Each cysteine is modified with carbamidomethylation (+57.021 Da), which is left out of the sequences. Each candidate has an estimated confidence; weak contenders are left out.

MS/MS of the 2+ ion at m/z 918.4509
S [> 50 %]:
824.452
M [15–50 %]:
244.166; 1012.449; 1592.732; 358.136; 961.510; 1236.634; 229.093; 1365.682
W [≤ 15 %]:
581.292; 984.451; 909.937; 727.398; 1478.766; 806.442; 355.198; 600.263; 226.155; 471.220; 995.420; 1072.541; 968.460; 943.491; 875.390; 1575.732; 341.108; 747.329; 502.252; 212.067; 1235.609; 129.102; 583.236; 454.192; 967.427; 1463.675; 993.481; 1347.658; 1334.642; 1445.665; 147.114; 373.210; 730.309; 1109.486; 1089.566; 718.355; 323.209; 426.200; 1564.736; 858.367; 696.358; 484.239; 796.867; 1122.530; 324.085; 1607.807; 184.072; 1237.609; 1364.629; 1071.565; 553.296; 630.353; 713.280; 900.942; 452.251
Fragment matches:
- y1-18, 129.102
- y1, 147.114
- b2-17, 212.067
- y2-18, 226.155
- b2, 229.093
- y2, 244.166
- internal-PPK, 323.209
- b3-17, 341.108
- y3-18, 355.198
- b3, 358.136
- y3, 373.210
- internal-PPKE, 452.251
- b4-17, 454.192
- b4, 471.220
- y4-18, 484.239
- y4, 502.252
- internal-PPKEE, 581.292
- b5-17, 583.236
- b5, 600.263
- y5, 630.353
- y6, 727.398
- b6-17, 730.309
- b6, 747.329
- b13(2+), 796.867
- y7-18, 806.442
- y7, 824.452
- b7-17, 858.367
- b7, 875.390
- p-17(2+), 909.937
- y8-18, 943.491
- y8, 961.510
- a8, 984.451
- b8-17, 995.420
- b8, 1012.449
- y9-18, 1071.565
- y9-17, 1072.541
- y9, 1089.566
- y10, 1236.634
- b11, 1334.642
- y11-18, 1347.658
- y11, 1365.682
- y12, 1478.766
- a13, 1564.736
- b13, 1592.732
- y13, 1607.807
What it could be:
1) NNELEFQHPPKEEPK (99%)
Modified residues: none
Formula: C81H122N22O27
Precursor error: +1.2 ppm
Taxon: Sordaria macrospora
Precursor neutral mass: 1834.887 Da
Order not shown by the fragments: none

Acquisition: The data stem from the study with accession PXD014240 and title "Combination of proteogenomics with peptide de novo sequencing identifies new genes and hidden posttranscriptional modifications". The biological material was derived from Sordaria macrospora. Recorded for this sample: strain: R19027 (wild type); genotype: wild type; genome: PRJNA391581; material: mycelium; time: 7 days; medium: BMM liquid medium; method: trypsin digestion, pH 8. Enzymatic digestion was performed using trypsin.